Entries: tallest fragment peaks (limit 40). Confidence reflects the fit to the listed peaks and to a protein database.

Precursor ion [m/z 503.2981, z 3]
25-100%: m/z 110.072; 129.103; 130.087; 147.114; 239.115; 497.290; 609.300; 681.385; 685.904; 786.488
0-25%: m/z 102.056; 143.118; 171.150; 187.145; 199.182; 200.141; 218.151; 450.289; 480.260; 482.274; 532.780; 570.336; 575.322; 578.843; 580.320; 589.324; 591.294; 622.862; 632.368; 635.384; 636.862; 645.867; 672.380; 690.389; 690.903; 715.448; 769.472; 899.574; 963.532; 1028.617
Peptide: HTIQELADRLLAK
Est. probability: 0.90
Competing matches: none
Calculated mass: 1506.8518 Da
Precursor mass error: +13.7 ppm
Explained intensity: 85%
Cleavages seen: 11 of 12
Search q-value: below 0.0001
Source protein: Uncharacterized protein (C3Y92_06725, A0A4P6HJB7)
Location: 50-62
Measured neutral mass: 1506.872 Da
Order not shown by the fragments: D8-R9
Peak labels:
102.056 immonium E
110.072 immonium H
129.103 y1-H2O
130.087 y1-NH3
147.114 y1
200.141 y2-H2O
218.151 y2
239.115 b2
450.289 y8^2
480.260 b4
497.290 prec-H2O^3
532.780 b9^2
578.843 y10^2
580.320 b10-H2O^2
589.324 b10^2
591.294 b5-H2O
609.300 b5
635.384 y11^2
636.862 b11-H2O^2
645.867 b11^2
672.380 b12-H2O^2
681.385 b12^2
685.904 y12^2
715.448 y6
786.488 y7
899.574 y8
1028.617 y9

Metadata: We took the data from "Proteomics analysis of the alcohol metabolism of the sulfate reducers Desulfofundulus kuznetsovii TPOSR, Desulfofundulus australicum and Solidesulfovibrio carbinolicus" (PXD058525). Experimental condition: material: cells; genotype: wild type; treatment: electron donor: methanol; dose: 20 mM; medium: sulfate basal medium with cobalt and vitamin B12; time: mid-exponential phase. The peptides come from proteins digested with trypsin. Acquisition: HCD on Orbitrap Exploris 480.